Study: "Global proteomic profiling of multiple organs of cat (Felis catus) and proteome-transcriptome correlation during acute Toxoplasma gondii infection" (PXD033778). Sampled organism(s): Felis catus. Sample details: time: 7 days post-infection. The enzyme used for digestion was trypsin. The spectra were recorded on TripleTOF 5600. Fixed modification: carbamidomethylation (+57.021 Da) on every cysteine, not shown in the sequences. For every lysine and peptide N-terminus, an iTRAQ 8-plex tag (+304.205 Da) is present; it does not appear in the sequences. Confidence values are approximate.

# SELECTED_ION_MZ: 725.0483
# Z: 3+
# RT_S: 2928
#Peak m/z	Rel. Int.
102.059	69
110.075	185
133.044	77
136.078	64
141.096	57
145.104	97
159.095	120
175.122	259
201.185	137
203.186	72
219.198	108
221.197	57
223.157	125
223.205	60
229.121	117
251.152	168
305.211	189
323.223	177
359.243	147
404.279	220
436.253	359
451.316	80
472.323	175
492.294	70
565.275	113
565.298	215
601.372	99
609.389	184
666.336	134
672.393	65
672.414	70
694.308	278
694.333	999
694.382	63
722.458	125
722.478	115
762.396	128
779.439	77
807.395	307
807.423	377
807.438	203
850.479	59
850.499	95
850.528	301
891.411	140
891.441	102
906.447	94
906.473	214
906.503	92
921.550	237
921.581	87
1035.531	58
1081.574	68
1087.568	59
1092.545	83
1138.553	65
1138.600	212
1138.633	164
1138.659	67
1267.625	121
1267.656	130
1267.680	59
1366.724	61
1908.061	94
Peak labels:
y1 175.122
y3 359.243
y4 472.323
y5 609.389
y6 722.458
y8 850.528
y9 921.550
y10 1081.574
y11 1138.600
y12 1267.656
y13 1366.724
b1 436.253
b2 565.298
b3 694.333
b4 807.423
b5 906.503
b6 1035.531
b7 1092.545
a3 666.336
int(LH-CO) 223.157
int(LH) 251.152
Imm-C(cam) 133.044
intact tag 305.211
Rank 1: MEEIVEGCAGALHILAR [high]
Matched intensity: 51%
Bonds covered: 14 of 16
Protein: Junction plakoglobin (JUP, A0ABI8A071)
Protein's organism: Felis catus
Measured neutral mass: 2172.123 Da